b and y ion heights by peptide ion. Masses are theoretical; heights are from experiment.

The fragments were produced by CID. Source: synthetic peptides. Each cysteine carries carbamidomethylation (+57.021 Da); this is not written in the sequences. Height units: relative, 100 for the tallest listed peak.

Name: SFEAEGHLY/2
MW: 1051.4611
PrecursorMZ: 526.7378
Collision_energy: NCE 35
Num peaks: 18
182.081 8 y1
235.108 48 b2
295.165 3 y2
309.648 3 y5²⁺
364.150 21 b3
409.688 4 y7²⁺
432.224 3 y3
435.187 17 b4
436.201 7 b8²⁺
483.222 7 y8²⁺
489.246 35 y4
564.230 11 b5
618.288 30 y5
621.251 1 b6
689.325 66 y6
758.310 5 b7
818.368 100 y7
871.394 16 b8

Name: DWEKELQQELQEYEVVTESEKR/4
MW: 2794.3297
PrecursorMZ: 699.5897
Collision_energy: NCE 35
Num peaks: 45
302.114 12 b2
303.214 4 y2
375.193 1 y6²⁺
401.193 2 b6²⁺
424.727 1 y7²⁺
431.156 5 b3
432.257 1 y3
456.893 4 y11³⁺
465.222 11 b7²⁺
474.261 4 y8²⁺
499.579 6 y12³⁺
519.289 1 y4
529.251 13 b8²⁺
537.274 7 y13³⁺
538.783 5 y9²⁺
559.251 2 b4
580.288 6 y14³⁺
593.772 20 b9²⁺
620.314 18 y10²⁺
622.974 7 y15³⁺
648.331 2 y5
650.314 18 b10²⁺
665.660 11 y16³⁺
684.836 26 y11²⁺
688.294 9 b5
714.344 5 b11²⁺
746.369 2 y18³⁺
749.379 89 y6
778.865 7 b12²⁺
789.068 7 y19³⁺
801.378 12 b6
805.407 66 y13²⁺
832.082 100 y20³⁺
848.447 2 y7
860.397 2 b13²⁺
869.928 44 y14²⁺
874.413 1 b21³⁺
894.108 1 y21³⁺
924.918 2 b14²⁺
929.436 12 b7
933.958 55 y15²⁺
997.987 1 y16²⁺
1057.495 2 b8
1186.537 7 b9
1299.622 2 b10

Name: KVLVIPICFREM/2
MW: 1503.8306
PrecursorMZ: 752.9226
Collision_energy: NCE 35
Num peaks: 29
228.171 1 b2
279.101 3 y2
325.734 3 b6²⁺
341.255 3 b3
382.276 1 b7²⁺
428.196 2 y6²⁺
435.202 2 y3
440.323 8 b4
476.723 2 y7²⁺
533.265 1 y8²⁺
535.825 3 b9²⁺
553.407 34 b5
582.270 3 y4
613.876 8 b10²⁺
639.341 6 y10²⁺
650.460 3 b6
678.397 20 b11²⁺
688.875 15 y11²⁺
742.301 5 y5
763.544 1 b7
855.385 4 y6
923.575 2 b8
952.438 100 y7
1065.522 28 y8
1070.643 2 b9
1164.590 10 y9
1226.744 4 b10
1277.674 14 y10
1376.743 5 y11

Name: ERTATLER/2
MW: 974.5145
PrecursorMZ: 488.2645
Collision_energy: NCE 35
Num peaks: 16
175.119 23 y1
259.650 4 y4²⁺
286.151 8 b2
304.162 6 y2
336.687 2 b6²⁺
345.693 1 y6²⁺
387.199 4 b3
417.246 7 y3
423.743 100 y7²⁺
458.236 15 b4
518.293 10 y4
559.283 6 b5
589.330 9 y5
672.367 12 b6
690.378 22 y6
801.410 25 b7